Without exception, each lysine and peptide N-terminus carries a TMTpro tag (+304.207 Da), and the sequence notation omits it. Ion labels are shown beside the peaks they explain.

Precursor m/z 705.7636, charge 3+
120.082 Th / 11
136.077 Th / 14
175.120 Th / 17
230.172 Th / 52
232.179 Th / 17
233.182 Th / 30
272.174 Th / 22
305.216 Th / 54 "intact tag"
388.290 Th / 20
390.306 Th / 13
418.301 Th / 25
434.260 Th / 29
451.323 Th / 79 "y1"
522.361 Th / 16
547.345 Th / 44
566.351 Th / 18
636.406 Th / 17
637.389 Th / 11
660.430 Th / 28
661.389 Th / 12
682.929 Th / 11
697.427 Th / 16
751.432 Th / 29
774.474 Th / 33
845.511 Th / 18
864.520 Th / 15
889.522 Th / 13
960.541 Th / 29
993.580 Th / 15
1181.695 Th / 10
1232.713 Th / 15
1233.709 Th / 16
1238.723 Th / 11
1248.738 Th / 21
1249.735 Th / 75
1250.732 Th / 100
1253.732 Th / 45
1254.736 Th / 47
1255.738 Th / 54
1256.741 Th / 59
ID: KEQLEAAASQK 0.55

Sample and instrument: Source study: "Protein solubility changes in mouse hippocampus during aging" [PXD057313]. The biological source of the sample is Mus musculus. Recorded for this sample: run type: fraction series; material: hippocampus; fraction: 1. Digestion protease: trypsin. The instrument in this experiment was Orbitrap Exploris 480; ions were fragmented by HCD.